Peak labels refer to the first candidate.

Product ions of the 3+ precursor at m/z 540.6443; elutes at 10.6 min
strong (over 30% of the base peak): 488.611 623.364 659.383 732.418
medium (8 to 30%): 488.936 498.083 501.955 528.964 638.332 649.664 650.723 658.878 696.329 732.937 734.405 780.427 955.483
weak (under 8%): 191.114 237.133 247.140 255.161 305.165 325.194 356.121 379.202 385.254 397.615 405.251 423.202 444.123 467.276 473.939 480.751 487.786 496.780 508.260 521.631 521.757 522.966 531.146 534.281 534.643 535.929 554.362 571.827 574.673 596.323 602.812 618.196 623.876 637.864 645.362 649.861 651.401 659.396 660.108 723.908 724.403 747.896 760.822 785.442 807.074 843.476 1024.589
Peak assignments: 487.786 = y9-H2O^2 | 488.611 = y13^3 | 496.780 = y9^2 | 521.631 = y14^3 | 534.281 = b11^2 | 534.643 = p-H2O^3 | 602.812 = b12^2 | 623.364 = y11^2 | 649.861 = y12-H2O^2 | 658.878 = y12^2 | 723.908 = y13-NH3^2 | 724.403 = y13-NH3^2+i | 732.418 = y13^2
Ranked matches: {"GVFAPRPSTGPHKLR": "probable"}
Modifications: none | Calculated mass: 1618.9056 Da | Mass error: +3.4 ppm | Intensity explained: 43% | Source protein: Small ribosomal subunit protein eS4 (Rps4x, P62702) | Protein's organism: Mus musculus | Observed mass: 1618.911 Da | Residues whose order the peaks leave open: P5-R6, P7-P11, K13-R15

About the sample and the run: The sample was sourced from Mus musculus. Sample conditions: material: pancreas; extract: endogenous peptide extract. No protease digestion was performed before the peptides were measured. Analysis was carried out on timsTOF HT.